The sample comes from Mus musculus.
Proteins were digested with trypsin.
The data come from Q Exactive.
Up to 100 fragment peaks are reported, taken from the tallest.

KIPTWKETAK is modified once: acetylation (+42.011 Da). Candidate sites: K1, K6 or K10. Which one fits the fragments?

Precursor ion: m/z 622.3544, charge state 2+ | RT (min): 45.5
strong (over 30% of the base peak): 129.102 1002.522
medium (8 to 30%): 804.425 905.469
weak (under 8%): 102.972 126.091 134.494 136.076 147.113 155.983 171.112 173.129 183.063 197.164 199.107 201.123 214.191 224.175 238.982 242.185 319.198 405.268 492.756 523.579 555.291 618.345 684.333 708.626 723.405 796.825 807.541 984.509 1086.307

Fits K6, not K10: y1 at 147.113 and y3 at 319.198. y6 at 804.425, y7 at 905.469 and y8 at 1002.522 can be matched with the modification on K6, but not with it on K1. The modification is assigned to K6: KIPTWK[+42.0106]ETAK.

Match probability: 0.99
Fragment ions: 126.091: K(ac)-NH3 immonium, 129.102: y1-H2O, 147.113: y1, 171.112: int(PT-CO), 199.107: int(PT), 201.123: y2-NH3, 214.191: a2, 224.175: b2-H2O, 242.185: b2, 319.198: y3, 492.756: y8-H2O^2, 555.291: int(PTWK[+42.0106]), 618.345: y5, 684.333: int(PTWK[+42.0106]E), 804.425: y6, 905.469: y7, 984.509: y8-H2O, 1002.522: y8